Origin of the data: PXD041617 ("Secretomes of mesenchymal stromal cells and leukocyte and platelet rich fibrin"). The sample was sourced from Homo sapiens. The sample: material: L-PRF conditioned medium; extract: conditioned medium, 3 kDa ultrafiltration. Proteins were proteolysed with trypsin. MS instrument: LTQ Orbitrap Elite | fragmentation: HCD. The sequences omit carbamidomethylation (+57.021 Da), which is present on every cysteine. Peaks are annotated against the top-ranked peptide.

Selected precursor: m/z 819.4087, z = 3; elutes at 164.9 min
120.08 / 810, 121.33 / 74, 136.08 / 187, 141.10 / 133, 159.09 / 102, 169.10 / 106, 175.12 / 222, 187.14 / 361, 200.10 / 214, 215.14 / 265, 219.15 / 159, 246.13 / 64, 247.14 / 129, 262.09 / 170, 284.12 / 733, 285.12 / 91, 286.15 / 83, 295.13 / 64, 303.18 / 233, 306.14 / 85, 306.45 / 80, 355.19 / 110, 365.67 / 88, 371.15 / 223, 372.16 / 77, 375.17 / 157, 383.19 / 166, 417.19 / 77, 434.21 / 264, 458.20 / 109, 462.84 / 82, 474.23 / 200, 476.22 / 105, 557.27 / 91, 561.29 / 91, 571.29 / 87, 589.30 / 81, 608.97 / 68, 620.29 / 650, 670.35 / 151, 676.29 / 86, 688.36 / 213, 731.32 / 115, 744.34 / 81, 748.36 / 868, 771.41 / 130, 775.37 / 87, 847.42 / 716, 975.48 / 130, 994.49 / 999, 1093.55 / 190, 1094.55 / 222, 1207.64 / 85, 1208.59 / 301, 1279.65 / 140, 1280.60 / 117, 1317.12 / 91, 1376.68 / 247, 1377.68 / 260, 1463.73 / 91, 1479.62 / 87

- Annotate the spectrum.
  175.12 y1, 303.18 y2, 434.21 y3, 620.29 y4, 748.36 y5, 847.42 y6, 994.49 y7, 1093.55 y8, 1208.59 y9, 1376.68 y11, 1463.73 y12, 215.14 b2, 476.22 b4, 589.30 b5, 688.36 b6, 286.15 y2-NH3, 417.19 y3-NH3, 731.32 y5-NH3, 458.20 b4-H2O, 571.29 b5-H2O, 670.35 b6-H2O, 771.41 b7-H2O, 975.48 b9-H2O, 187.14 a2, 141.10 internal PA-CO, 169.10 internal PA, 219.15 internal VF-CO, 247.14 internal VF, 262.09 internal TC, 284.12 internal PAD, 371.15 internal SPAD, 375.17 internal ITC, 383.19 internal PADV, 474.23 internal TCLV, 120.08 immonium F, 159.09 immonium W, 1094.55 y8 isotope, 1377.68 y11 isotope

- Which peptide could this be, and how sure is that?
  * TITCLVTGFSPADVFVQWMQR, 99%

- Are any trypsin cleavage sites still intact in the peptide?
  Missed cleavages: none.